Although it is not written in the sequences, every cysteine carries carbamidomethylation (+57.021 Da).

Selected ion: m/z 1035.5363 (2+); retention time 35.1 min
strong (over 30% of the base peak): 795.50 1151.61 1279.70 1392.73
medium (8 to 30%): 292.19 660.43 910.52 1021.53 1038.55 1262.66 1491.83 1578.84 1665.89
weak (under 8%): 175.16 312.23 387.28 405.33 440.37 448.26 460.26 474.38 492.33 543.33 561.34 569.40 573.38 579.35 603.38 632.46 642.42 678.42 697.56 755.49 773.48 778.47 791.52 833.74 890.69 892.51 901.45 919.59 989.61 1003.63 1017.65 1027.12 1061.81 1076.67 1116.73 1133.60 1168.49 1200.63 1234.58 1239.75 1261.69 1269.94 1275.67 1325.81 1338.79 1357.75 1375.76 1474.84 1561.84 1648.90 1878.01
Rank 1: SGFLSSVLQLQDPEEKHR
Est. probability: 0.99
Modified residues: none
Bond coverage: 14 of 17
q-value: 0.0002
Order taken from the database: S1-F3, P13-E14
Identified fragments:
ion	m/z
y1 +R	175.16
y2 +H	312.23
y3 +K	440.37
y4 +E	569.40
y6 +PE	795.50
y7 +D	910.52
y8 +Q	1038.55
y9 +L	1151.61
y10 +Q	1279.70
y11 +L	1392.73
y12 +V	1491.83
y13 +S	1578.84
y14 +S	1665.89
b3 +SGF	292.19
b4 +L	405.33
b5 +S	492.33
b6 +S	579.35
b7 +V	678.42
b8 +L	791.52
b9 +Q	919.59
b12 +LQD	1275.67
y6-NH3	778.47
y7-H2O	892.51
y8-NH3	1021.53
y9-H2O	1133.60
y10-H2O	1261.69
y10-NH3	1262.66
y11-NH3	1375.76
y12-NH3	1474.84
y13-NH3	1561.84
y14-NH3	1648.90
b4-H2O	387.28
b5-H2O	474.38
b6-H2O	561.34
b7-H2O	660.43
b8-H2O	773.48
b9-H2O	901.45
b17-H2O	1878.01

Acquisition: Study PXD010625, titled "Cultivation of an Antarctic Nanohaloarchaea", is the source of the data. The study cultivates the Antarctic nanohaloarchaeon Candidatus Nanohaloarchaeum antarcticus and shows it depends on the haloarchaeal host Halorubrum lacusprofundi. Proteomics of an enrichment co-culture rich in the nanohaloarchaeon assessed its metabolic pathways and the very large SPEARE protein. Protein from one culture was separated by gel electrophoresis into molecular-weight slices, and each slice was analysed. Recorded for this sample: run type: fraction series; organism: Candidatus Nanohaloarchaeum antarcticus with Halorubrum lacusprofundi (enrichment co-culture); material: cells (whole cell protein extract); extract: SDS-PAGE gel slice, in-gel trypsin digest; fraction: gel slice below 52 kDa. The enzyme used for digestion was trypsin. For these measurements the instrument was Orbitrap Fusion Lumos. Expect fragment mass errors of up to 0.5 m/z.